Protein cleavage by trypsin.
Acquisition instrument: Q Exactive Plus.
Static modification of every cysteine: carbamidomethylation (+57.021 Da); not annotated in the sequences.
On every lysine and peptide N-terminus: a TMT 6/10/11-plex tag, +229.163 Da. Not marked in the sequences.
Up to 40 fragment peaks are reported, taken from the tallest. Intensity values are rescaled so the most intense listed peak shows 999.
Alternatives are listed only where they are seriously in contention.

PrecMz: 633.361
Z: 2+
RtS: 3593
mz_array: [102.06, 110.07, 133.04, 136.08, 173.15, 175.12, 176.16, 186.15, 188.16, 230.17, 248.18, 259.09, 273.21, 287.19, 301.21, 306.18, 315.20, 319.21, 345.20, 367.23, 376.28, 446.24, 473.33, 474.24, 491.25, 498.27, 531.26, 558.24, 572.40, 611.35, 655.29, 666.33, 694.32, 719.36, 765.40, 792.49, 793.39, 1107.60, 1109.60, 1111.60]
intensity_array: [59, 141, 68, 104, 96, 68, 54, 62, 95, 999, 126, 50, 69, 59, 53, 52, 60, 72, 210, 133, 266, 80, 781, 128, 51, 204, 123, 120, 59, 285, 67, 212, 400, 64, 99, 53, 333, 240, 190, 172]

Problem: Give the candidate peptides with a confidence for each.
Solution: DEGYVPK, 0.99

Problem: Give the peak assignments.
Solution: 376.28 y1 | 473.33 y2 | 572.40 y3 | 345.20 b1 | 474.24 b2 | 531.26 b3 | 694.32 b4 | 793.39 b5 | 446.24 a2 | 666.33 a4 | 765.40 a5 | 102.06 imm E | 136.08 imm Y | 230.17 tag ion